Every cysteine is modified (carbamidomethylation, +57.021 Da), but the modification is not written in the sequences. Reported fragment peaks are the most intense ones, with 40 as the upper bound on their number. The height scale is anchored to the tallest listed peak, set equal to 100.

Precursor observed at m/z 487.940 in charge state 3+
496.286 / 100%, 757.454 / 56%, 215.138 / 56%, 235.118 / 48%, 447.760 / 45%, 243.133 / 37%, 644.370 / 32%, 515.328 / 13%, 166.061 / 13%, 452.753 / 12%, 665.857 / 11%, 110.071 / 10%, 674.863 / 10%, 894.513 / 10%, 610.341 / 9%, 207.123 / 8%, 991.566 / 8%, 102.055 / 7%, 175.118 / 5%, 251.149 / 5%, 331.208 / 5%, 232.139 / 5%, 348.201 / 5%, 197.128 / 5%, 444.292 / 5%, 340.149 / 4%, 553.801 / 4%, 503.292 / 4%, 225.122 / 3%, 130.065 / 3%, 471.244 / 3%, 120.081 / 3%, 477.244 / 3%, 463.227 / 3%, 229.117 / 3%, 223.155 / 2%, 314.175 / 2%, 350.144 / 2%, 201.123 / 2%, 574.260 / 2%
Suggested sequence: LELDPHLEALVGR
How sure: confident, 99%
Molecular formula: C65H108N18O20
Calculated monoisotopic mass: 1460.7987 Da
Backbone bonds with an ion: 12 of 12
From protein: non-specific serine/threonine protein kinase (AXG93_1617s1020, A0A176W6M7)
Organism: Marchantia polymorpha
Precursor neutral mass: 1460.798 Da
Order not shown by the fragments: none
Assignments: 496.286 -> y9++, 757.454 -> y7+, 215.138 -> a2+, 235.118 -> int PH, 447.760 -> y8++, 243.133 -> b2+, 644.370 -> y6+, 515.328 -> y5+, 665.857 -> y12-H2O++, 110.071 -> immonium H, 674.863 -> y12++, 894.513 -> y8+, 610.341 -> y11++, 207.123 -> int PH-CO, 991.566 -> y9+, 102.055 -> immonium E, 175.118 -> y1+, 251.149 -> int HL, 331.208 -> y3+, 232.139 -> y2+, 348.201 -> int PHL, 444.292 -> y4+, 553.801 -> y10++, 225.122 -> b2-H2O+, 471.244 -> b4+, 477.244 -> int PHLE, 463.227 -> int LDPH, 229.117 -> int LD, 223.155 -> int HL-CO, 314.175 -> y6-NH3++, 350.144 -> int DPH, 201.123 -> int LD-CO

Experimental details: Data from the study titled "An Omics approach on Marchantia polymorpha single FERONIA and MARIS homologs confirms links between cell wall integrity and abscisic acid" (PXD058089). The sample material stems from Marchantia polymorpha. Digest: trypsin. Spectra from Q Exactive Plus, fragmentation method HCD.